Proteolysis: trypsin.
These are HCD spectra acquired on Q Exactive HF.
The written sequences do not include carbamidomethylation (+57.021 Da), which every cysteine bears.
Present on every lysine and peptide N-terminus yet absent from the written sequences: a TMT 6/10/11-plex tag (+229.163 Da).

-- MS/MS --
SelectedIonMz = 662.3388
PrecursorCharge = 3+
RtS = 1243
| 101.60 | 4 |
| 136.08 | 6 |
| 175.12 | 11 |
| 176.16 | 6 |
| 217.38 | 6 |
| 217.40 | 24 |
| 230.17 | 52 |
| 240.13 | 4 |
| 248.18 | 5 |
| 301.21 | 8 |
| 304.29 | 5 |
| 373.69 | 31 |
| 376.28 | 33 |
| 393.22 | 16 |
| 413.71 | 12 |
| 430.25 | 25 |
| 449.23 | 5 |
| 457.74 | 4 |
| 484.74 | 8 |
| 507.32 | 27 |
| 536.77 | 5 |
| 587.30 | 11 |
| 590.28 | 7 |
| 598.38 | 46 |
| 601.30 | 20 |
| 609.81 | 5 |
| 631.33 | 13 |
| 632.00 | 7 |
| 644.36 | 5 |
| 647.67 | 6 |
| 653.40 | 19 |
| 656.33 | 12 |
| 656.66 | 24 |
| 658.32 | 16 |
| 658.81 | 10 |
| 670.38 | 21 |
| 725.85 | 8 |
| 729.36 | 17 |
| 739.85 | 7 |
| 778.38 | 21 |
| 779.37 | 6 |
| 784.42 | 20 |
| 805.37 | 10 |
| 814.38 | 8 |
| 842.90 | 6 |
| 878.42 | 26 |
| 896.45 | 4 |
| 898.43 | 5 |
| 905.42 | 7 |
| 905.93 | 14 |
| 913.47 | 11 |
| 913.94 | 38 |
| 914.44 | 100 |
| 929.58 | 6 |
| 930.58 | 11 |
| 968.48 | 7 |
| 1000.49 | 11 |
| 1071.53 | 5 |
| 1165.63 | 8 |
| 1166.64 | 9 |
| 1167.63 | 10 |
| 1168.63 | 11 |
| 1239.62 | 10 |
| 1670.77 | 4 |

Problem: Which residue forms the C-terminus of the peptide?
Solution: Lysine, K.

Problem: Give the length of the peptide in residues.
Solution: Length: 13 residues.

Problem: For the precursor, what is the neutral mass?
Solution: Taking the proton mass 1.00728 off the m/z and then multiplying by 3 gives 1983.995 Da.

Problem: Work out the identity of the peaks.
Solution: 376.28 y1 | 507.32 y2 | 670.38 y3 | 784.42 y4 | 913.47 y5 | 1000.49 y6 | 1071.53 y7 | 1239.62 y9 | 778.38 y11^2 | 842.90 y12^2 | 301.21 b1 | 430.25 b2 | 590.28 b3 | 373.69 b4^2 | 457.74 b6^2 | 536.77 b8^2 | 601.30 b9^2 | 658.32 b10^2 | 739.85 b11^2 | 805.37 b12^2 | 729.36 b4-NH3 | 413.71 b5-NH3^2 | 896.45 b6-H2O | 449.23 b6-NH3^2 | 968.48 b7-NH3 | 484.74 b7-NH3^2 | 656.33 prec-H2O^3 | 656.66 prec-NH3^3 | 240.13 internal PAA | 136.08 imm Y | 230.17 intact tag

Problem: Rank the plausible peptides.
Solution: AECRPAASENYMK
Assignment confidence: 99%
Runners-up: none in contention

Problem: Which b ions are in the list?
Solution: b1, b2, b3, b4, b6, b8, b9, b10, b11 and b12.

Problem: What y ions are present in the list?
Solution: y1, y2, y3, y4, y5, y6, y7, y9, y11 and y12.

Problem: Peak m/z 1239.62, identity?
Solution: The ion at m/z 1239.62 is y9, corresponding to the last 9 residues (PAASENYMK), charge 1+.